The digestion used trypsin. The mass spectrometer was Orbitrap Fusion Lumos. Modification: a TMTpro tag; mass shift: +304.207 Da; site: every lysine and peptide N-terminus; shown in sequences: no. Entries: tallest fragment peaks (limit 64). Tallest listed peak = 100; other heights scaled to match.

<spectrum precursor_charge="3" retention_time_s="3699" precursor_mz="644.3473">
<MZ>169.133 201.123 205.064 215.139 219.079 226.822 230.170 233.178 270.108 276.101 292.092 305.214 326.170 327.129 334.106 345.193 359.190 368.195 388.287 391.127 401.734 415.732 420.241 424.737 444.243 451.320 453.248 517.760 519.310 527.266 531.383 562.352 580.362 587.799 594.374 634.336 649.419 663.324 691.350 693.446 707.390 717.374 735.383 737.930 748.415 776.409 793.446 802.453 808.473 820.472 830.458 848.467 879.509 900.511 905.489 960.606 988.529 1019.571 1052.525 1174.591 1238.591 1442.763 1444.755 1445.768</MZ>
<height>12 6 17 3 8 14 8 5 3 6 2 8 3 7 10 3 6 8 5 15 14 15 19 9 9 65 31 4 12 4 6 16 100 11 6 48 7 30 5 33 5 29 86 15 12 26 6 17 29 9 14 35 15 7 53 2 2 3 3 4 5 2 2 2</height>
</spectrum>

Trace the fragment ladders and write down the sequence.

A neutral mass of 1930.020 Da follows from the precursor at m/z 644.3473 with charge 3+.

y series (read from the C-terminus; start 19.018, water plus a proton):
y1 451.320: +432.302 = K(+304.21)
y2 580.362: +129.042 = E
y3 693.446: +113.084 = L/I
y4 808.473: +115.027 = D
y5 879.509: +71.036 = A
What remains between the final y ion and the whole peptide (MH+)? 1051.52 = an unassigned stretch

b-ion series, N-terminus onward, starting at 1.007 (a proton):
b1 420.241: +419.234 = D with the terminal +304.21
b2 519.310: +99.069 = V
b3 634.336: +115.026 = D
b4 735.383: +101.047 = T
b5 848.467: +113.084 = L/I
b6 905.489: +57.022 = G
b7 1052.525: +147.036 = M(+15.99)
b? 1238.591: +186.066 = possibly W, or A + D, or E + G
Subtract the last b ion from the whole peptide (MH+, less water): 674.43 = an unassigned stretch

Sequence matched: DVDTLGM[Oxidation]ADIEK (theoretical mass 1930.021 Da). These steps cannot tell L from I.

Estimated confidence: near certain
Fragment matches:
internal-GM[Oxidation] 205.064
internal-TL 215.139
internal-M[Oxidation]A 219.079
internal-GM[Oxidation]A 276.101
cleaved tag 305.214
internal-M[Oxidation]AD 334.106
internal-GM[Oxidation]AD 391.127
b(1) 420.241
y(1) 451.320
b(2) 519.310
y(2)-H2O 562.352
y(2) 580.362
b(3) 634.336
y(3) 693.446
a(4) 707.390
b(4)-H2O 717.374
b(4) 735.383
y(4) 808.473
a(5) 820.472
b(5)-H2O 830.458
b(5) 848.467
y(5) 879.509
b(6) 905.489
b(7)-CH4SO 988.529
y(7)-CH4SO 1019.571
b(7) 1052.525
b(9)-CH4SO 1174.591
b(9) 1238.591